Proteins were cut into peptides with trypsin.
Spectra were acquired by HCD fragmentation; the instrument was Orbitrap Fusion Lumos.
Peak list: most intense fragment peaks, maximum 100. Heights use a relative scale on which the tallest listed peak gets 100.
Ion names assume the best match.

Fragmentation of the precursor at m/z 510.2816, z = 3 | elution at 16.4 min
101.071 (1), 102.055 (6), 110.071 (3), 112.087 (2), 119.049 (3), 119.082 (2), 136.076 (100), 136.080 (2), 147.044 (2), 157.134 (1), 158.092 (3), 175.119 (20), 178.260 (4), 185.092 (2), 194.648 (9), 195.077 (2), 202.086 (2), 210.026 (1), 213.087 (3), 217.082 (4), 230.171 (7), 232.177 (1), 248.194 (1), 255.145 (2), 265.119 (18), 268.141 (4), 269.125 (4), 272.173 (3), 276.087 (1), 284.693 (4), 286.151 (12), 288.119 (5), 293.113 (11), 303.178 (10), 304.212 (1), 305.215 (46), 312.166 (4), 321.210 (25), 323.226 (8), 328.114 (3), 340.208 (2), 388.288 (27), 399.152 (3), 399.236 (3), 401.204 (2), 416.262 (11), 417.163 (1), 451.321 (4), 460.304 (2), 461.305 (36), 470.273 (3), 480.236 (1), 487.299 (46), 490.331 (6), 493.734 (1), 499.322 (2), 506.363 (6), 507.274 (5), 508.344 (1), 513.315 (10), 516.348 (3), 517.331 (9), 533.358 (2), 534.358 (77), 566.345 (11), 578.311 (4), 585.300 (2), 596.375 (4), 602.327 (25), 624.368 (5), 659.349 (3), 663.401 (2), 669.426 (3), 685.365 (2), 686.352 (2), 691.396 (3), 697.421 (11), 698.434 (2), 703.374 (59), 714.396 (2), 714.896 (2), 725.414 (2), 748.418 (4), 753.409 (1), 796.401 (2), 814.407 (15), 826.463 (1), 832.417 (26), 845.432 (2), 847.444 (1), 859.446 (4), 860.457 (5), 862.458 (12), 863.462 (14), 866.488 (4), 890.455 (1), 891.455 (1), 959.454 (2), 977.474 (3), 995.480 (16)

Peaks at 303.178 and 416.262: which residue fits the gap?
The observed gap, 113.084, agrees with the residue mass of leucine or isoleucine (L/I), 113.084.

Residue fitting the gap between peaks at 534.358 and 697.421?
The match is tyrosine (Y): gap 163.063, residue mass 163.063.

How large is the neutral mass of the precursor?
Mass (neutral) 1527.823 Da, computed as (m/z − 1.00728) × 3.

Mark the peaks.
175.12: y1 +R
303.18: y2 +Q
416.26: y3 +I
487.30: y4 +A
602.33: y5 +D
703.37: y6 +T
832.42: y7 +E
995.48: y8 +Y
714.40: y9(2+) +K(tmtpro)
534.36: b2 +TK(tmtpro)
697.42: b3 +Y
826.46: b4 +E
158.09: y1-NH3
286.15: y2-NH3
399.24: y3-NH3
470.27: y4-NH3
585.30: y5-NH3
685.37: y6-H2O
686.35: y6-NH3
814.41: y7-H2O
977.47: y8-H2O
516.35: b2-H2O
517.33: b2-NH3
340.21: b3-H2O(2+)
506.36: a2
669.43: a3
217.08: int. TD
265.12: int. YE-CO
288.12: int. TDA
293.11: int. YE
401.20: int. TDAI
417.16: int. ETDA
596.38: int. K(tmtpro)Y
725.41: int. K(tmtpro)YE
101.07: imm Q
102.06: imm E
112.09: imm R-NH3
136.08: imm Y
305.22: whole tag
714.90: y9(2+) 13C

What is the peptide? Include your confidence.
TK(tmtpro)YETDAIQR
Conf.: 99%